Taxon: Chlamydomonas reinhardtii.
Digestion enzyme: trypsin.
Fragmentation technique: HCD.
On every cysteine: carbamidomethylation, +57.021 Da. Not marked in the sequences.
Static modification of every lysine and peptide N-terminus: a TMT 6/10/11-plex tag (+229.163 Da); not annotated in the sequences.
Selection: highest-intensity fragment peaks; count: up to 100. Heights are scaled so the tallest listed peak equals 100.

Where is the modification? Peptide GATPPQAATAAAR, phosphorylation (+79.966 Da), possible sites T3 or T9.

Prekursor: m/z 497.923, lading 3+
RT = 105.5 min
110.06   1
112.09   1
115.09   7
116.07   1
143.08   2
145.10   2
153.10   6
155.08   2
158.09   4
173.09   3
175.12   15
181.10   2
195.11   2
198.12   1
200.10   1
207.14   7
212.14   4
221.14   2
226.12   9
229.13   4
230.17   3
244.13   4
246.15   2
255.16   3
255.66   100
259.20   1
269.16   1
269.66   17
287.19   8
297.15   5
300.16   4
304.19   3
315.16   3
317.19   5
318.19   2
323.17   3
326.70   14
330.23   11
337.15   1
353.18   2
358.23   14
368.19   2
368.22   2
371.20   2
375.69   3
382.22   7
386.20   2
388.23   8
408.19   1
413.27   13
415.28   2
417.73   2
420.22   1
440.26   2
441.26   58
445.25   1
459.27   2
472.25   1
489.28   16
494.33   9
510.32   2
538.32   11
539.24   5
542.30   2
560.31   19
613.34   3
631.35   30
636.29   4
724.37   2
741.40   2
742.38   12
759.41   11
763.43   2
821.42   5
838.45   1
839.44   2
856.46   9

Ion evidence (y5 at 489.28, y6 at 560.31 and y7 at 631.35) fits T3, not T9. The modification lies on T3, hence GAT[Phospho]PPQAATAAAR.

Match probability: 0.99
Marked peaks: [(112.09, "imm(R-NH3)"), (115.09, "internal AA-CO"), (143.08, "internal AA"), (145.10, "internal AT-CO"), (155.08, "internal AT-H2O"), (158.09, "y1-NH3"), (173.09, "internal AT"), (175.12, "y1"), (195.11, "internal PP"), (198.12, "internal PQ-CO"), (200.10, "internal QA"), (226.12, "internal PQ"), (229.13, "y2-NH3"), (230.17, "tag ion"), (244.13, "internal AAT"), (246.15, "y2"), (259.20, "a1"), (287.19, "b1"), (297.15, "internal PQA"), (300.16, "y3-NH3"), (315.16, "internal AATA"), (317.19, "y3"), (323.17, "internal PPQ"), (330.23, "a2"), (358.23, "b2"), (368.19, "internal PQAA"), (371.20, "y4-NH3"), (388.23, "y4"), (420.22, "y9-NH3++"), (441.26, "b3-H3PO4"), (472.25, "y5-NH3"), (489.28, "y5"), (538.32, "b4-H3PO4"), (539.24, "b3"), (542.30, "y6-H2O"), (560.31, "y6"), (613.34, "y7-H2O"), (631.35, "y7"), (636.29, "b4"), (741.40, "y8-H2O"), (742.38, "y8-NH3"), (759.41, "y8"), (763.43, "b6-H3PO4"), (838.45, "y9-H2O"), (839.44, "y9-NH3"), (856.46, "y9")]